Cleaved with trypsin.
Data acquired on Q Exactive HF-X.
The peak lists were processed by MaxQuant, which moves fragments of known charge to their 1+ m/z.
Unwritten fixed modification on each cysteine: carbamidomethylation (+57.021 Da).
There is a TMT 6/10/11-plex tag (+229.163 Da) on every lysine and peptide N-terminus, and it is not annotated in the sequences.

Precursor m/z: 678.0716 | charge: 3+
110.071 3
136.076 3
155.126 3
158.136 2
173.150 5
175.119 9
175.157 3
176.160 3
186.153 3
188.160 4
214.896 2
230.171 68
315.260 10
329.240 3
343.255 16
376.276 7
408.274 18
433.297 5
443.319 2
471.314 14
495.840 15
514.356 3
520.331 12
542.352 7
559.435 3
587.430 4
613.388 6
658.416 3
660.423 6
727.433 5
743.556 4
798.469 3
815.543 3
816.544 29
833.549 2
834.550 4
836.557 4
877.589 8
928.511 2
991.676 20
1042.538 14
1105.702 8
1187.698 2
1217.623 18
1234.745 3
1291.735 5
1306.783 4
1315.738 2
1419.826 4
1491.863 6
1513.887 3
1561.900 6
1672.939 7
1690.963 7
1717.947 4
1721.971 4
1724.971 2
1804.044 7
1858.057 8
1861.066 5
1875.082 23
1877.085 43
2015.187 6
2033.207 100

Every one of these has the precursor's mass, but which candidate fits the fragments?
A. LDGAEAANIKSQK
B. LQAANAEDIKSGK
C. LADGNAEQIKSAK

B. Totals of matched b and y ions: 2 for A, 16 for B and 2 for C.

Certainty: secure
Annotation: 230.17 is intact tag, 315.26 is a1, 343.26 is b1, 376.28 is y1, 433.30 is y2, 443.32 is a2, 471.31 is b2, 495.84 is y5(2+), 514.36 is a3, 520.33 is y3, 542.35 is b3, 613.39 is b4, 727.43 is b5, 798.47 is b6, 877.59 is y4, 1042.54 is b8, 1105.70 is y6, 1234.75 is y7, 1419.83 is y9, 1561.90 is y11, 1672.94 is y12-17